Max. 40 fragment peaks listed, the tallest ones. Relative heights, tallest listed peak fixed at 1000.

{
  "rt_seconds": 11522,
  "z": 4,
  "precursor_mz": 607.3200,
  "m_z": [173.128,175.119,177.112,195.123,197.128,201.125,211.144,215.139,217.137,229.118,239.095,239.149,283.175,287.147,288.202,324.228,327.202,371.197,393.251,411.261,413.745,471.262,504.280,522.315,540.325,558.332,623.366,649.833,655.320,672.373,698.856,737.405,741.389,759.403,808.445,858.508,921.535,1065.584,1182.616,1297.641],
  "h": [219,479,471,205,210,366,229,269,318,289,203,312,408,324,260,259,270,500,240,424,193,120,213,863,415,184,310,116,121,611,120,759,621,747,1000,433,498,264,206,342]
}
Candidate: (carb)-LGLSFNSISAVDNGSLANTPHLR (very likely, 90%)
Modifications: carbamylation on the N-terminus; Elemental formula: C104H168N32O35; Calculated monoisotopic mass: 2425.2350 Da; Precursor mass error: +6.5 ppm; Explained intensity: 33%; Residues whose order the peaks leave open: L1-L3, S4-N13, G14-S15, P20-H21
Matched peaks: y7 808.445; y4 522.315; y6 737.405; y8 921.535; y1 175.119; y5 623.366; b3 327.202; y10 1065.584; y2 288.202

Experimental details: The sample was prepared from Homo sapiens. Sample conditions: material: saphenous vein tissue; clinical group: normal saphenous vein; extract: 4 M guanidine hydrochloride extract. The digesting enzyme was trypsin. Fragmentation was done with HCD.